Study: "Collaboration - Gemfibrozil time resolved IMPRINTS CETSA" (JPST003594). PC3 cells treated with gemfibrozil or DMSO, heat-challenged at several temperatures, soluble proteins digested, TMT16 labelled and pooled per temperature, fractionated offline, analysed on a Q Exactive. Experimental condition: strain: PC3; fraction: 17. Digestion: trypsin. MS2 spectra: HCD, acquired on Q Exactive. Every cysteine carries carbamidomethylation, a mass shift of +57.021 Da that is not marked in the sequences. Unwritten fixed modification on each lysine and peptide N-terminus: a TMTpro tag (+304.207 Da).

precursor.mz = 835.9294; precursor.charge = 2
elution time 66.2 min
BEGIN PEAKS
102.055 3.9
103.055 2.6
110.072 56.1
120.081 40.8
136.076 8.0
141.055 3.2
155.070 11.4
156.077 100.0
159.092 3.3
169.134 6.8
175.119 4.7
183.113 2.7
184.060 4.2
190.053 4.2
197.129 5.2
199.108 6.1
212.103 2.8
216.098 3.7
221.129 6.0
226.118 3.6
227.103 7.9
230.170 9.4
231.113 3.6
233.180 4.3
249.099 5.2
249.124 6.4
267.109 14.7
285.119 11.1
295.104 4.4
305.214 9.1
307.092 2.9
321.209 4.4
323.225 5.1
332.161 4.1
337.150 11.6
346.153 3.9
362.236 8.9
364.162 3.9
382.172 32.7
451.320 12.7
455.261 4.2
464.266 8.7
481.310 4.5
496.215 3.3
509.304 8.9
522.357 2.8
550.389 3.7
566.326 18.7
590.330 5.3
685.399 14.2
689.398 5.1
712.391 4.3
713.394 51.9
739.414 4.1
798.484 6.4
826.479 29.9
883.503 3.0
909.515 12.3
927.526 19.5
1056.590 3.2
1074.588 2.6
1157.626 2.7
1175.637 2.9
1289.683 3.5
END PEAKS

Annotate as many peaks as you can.
102.055 is imm. E, 110.072 is imm. H, 120.081 is imm. F, 156.077 is y1, 199.108 is int(PE-CO), 212.103 is int(NP), 216.098 is int(TN), 221.129 is int(TF-CO), 227.103 is int(PE), 231.113 is int(TF-H2O), 249.124 is int(TF), 267.109 is y2-H2O, 285.119 is y2, 305.214 is cleaved tag, 362.236 is b1, 364.162 is y3-H2O, 382.172 is y3, 481.310 is a2, 496.215 is y4, 509.304 is b2, 566.326 is b3, 685.399 is a4, 713.394 is b4, 798.484 is a5, 826.479 is b5, 909.515 is b6-H2O, 927.526 is b6, 1056.590 is b7-H2O, 1074.588 is b7, 1157.626 is b8-H2O, 1175.637 is b8, 1289.683 is b9

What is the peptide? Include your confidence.
GFGFITFTNPEH (0.99)

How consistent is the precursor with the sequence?
Error in ppm: +1.0 (calculated m/z 835.9285).